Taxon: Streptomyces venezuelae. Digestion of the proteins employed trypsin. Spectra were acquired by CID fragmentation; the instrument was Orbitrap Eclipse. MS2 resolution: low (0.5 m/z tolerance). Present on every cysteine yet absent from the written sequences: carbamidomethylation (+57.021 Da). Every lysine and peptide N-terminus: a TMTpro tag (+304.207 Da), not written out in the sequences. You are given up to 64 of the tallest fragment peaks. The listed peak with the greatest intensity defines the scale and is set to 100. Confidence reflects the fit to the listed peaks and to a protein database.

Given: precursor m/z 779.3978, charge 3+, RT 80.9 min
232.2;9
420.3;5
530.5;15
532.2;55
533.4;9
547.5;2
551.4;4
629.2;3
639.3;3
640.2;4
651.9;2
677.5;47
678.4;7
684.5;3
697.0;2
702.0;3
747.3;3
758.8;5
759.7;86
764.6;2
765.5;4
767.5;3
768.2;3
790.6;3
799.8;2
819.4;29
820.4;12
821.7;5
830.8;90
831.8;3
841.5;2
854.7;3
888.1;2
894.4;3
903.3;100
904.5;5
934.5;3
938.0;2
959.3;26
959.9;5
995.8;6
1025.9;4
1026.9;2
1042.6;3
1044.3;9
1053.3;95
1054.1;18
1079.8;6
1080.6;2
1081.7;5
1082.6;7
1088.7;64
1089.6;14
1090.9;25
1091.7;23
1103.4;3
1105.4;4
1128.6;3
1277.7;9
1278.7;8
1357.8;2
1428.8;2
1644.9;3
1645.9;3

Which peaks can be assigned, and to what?
232.2: y2
532.2: y5
819.4: y8
934.5: y9
1277.7: y12
639.3: y12++
830.8: y15++
888.1: y16++
959.3: y18++
420.3: b1
677.5: b4
790.6: b5
530.5: b7++
702.0: b10++
759.7: b11++
903.3: b14++
995.8: b16++
1053.3: b17++
1042.6: b7-NH3
1044.3: b17-H2O++
533.4: y5 iso1
678.4: b4 iso1
820.4: y8 iso1
1278.7: y12 iso1

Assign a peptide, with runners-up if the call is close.
DAADILRPVFDATDGQDGR
Probability correct: 99%
Other possibilities: none in contention

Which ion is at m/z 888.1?
What appears at m/z 888.1 is y16++, namely the last 16 residues (DILRPVFDATDGQDGR), charge 2+.